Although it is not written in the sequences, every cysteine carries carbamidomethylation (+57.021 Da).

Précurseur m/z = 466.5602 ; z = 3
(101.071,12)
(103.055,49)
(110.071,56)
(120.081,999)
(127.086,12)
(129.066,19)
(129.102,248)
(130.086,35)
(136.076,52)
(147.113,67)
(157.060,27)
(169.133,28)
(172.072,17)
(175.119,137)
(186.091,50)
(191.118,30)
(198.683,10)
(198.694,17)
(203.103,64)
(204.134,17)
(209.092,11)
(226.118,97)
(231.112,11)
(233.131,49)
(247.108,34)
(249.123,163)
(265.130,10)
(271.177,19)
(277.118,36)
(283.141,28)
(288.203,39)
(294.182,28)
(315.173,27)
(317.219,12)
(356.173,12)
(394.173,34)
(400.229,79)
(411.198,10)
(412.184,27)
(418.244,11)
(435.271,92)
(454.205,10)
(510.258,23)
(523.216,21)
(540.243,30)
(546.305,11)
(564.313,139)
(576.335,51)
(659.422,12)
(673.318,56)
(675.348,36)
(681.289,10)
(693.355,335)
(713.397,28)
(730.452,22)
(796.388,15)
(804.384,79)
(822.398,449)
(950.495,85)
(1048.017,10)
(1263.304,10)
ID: FEGNKEEEFIR
Confidence: 0.99
PTMs: none; Calculated mass: 1396.6623 Da; Intensity explained: 63%; Cleavages seen: 8 of 10; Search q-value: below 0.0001; Measured neutral mass: 1396.659 Da
Labelled peaks: imm(F) = 120.081 | internal-GN = 172.072 | y1 = 175.119 | a2 = 249.123 | y2-NH3 = 271.177 | b2 = 277.118 | y2 = 288.203 | y3-NH3 = 418.244 | y3 = 435.271 | y4-H2O = 546.305 | y4 = 564.313 | y5-H2O = 675.348 | y5 = 693.355 | y6-H2O = 804.384 | y6 = 822.398 | y7 = 950.495

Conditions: The sample was taken from Schistosoma mansoni. The sample: material: esophageal fragment of adult worm; time: adult, 45 days after mouse infection. Enzyme used for proteolysis: trypsin. Mass spectrometer used: Q Exactive HF.